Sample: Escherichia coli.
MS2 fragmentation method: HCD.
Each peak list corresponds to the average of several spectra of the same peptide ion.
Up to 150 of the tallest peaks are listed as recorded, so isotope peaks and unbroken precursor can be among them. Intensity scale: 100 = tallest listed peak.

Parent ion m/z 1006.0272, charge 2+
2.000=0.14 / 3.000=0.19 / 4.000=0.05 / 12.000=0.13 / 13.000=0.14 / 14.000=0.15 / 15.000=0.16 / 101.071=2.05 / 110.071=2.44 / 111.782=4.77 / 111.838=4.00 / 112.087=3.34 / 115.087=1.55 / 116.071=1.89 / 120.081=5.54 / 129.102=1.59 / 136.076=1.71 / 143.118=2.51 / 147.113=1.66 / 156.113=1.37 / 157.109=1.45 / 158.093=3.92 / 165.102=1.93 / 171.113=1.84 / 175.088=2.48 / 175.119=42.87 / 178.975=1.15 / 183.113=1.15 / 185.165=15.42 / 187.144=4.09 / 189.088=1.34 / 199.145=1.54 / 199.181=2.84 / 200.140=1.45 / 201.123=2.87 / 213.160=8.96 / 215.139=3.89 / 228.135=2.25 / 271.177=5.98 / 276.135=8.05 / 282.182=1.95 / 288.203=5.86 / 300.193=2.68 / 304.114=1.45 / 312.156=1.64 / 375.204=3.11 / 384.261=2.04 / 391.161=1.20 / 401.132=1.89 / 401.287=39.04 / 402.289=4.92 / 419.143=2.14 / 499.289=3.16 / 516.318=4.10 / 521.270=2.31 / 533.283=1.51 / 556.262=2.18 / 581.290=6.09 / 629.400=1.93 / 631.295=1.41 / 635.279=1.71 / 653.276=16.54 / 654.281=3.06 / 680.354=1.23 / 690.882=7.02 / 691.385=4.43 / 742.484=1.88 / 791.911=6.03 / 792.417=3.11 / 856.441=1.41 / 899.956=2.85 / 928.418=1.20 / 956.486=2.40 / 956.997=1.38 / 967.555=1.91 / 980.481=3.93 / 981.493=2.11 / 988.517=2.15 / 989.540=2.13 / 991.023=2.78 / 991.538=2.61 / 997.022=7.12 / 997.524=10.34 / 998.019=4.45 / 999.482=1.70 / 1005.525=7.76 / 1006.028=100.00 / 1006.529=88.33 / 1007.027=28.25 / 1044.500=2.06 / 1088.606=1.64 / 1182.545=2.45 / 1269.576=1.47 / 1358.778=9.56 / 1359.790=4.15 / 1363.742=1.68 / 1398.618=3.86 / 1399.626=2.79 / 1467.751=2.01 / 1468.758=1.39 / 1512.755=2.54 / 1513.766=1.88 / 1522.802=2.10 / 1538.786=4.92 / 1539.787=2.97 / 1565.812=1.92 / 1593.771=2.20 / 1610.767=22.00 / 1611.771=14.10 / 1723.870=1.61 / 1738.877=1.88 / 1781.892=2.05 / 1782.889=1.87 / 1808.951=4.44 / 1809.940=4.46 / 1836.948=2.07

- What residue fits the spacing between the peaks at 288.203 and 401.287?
  The gap is 113.084, which matches leucine or isoleucine (L/I), residue mass 113.084.

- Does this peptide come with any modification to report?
  Yes. On the peptide: a sodium ion in place of a proton on D6.

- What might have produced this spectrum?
  VLSESDFQVNQLLDILR with a sodium ion in place of a proton (+21.982 Da); the site is not settled
Assignment confidence: 99%

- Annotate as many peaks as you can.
  y(1)+ at 175.119, y(2)+ at 288.203, y(3)+ at 401.287, y(4)+ at 516.318, y(5)+ at 629.400, y(6)+ at 742.484, y(11)+ at 1358.778, y(13)++ at 791.911, y(14)++ at 856.441, y(15)++ at 899.956, y(16)++ at 956.486, b(2)+ at 213.160, b(3)+ at 300.193, b(6)+ at 653.276, b(8)+ at 928.418, b(11)+ at 1269.576, b(14)+ at 1610.767, b(15)+ at 1723.870, b(16)+ at 1836.948, y(1)-H2O+ at 157.109, y(1)-NH3+ at 158.093, y(2)-NH3+ at 271.177, y(3)-NH3+ at 384.261, y(4)-NH3+ at 499.289, y(8)-NH3+ at 967.555, y(13)-NH3+ at 1565.812, y(15)-NH3+ at 1781.892, b(3)-H2O+ at 282.182, a(2)+ at 185.165, a(16)+ at 1808.951, p-H2O++ at 997.022, p-NH3++ at 997.524, p++ at 1006.028, LS-H2O internal at 183.113, QV-CO internal at 200.140, LS internal at 201.123, QV internal at 228.135, FQ internal at 276.135, SES internal at 304.114, FQV internal at 375.204, imm Q at 101.071, imm R-NH3 at 112.087, imm F at 120.081, y(3)+ M+1 at 402.289, b(6)+ M+1 at 654.281, y(13)++ M+1 at 792.417, y(16)++ M+1 at 956.997, p-NH3++ M+1 at 998.019, p++ M+1 at 1006.529, p++ M+2 at 1007.027, y(11)+ M+1 at 1359.790, b(14)+ M+1 at 1611.771, y(15)-NH3+ M+1 at 1782.889, a(16)+ M+1 at 1809.940

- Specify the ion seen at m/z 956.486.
  m/z: 956.486 | Ion: y(16)++ | Description: the last 16 residues (LSESDFQVNQLLDILR), charge 2+